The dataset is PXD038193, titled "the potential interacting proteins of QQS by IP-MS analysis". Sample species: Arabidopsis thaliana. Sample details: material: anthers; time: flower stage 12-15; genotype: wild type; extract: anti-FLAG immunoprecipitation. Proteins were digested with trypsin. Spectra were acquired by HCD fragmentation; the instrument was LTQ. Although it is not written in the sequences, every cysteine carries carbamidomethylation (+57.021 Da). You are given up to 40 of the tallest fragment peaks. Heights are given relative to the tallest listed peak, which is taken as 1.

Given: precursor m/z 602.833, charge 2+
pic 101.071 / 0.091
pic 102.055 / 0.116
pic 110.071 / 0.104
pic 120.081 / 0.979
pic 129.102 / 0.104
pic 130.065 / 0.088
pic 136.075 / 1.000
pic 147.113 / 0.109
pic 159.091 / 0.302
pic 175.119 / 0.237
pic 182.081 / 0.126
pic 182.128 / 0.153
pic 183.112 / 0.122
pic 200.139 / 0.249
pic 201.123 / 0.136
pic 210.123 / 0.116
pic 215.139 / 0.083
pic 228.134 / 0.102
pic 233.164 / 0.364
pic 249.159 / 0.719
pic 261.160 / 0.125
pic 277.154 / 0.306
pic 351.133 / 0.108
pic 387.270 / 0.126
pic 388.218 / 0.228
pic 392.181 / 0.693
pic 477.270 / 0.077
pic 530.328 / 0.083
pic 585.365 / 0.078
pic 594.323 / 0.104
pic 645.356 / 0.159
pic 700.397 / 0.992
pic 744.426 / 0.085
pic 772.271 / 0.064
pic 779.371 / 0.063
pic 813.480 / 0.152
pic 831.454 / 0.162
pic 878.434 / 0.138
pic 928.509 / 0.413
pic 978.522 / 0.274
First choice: YLDIPTDVLR
Certainty: firm, 99%
Modified residues: none | Theoretical neutral mass: 1203.6499 Da | Share of listed intensity explained: 49% | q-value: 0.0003 | Observed mass: 1203.651 Da | Order taken from the database: Y1-L2, P5-D7, V8-L9
Matched peaks: 175.12 = y1 | 387.27 = y3 | 700.40 = y6 | 813.48 = y7 | 928.51 = y8 | 277.15 = b2 | 392.18 = b3 | 249.16 = a2 | 594.32 = parent-NH3^2 | 136.08 = Imm-Y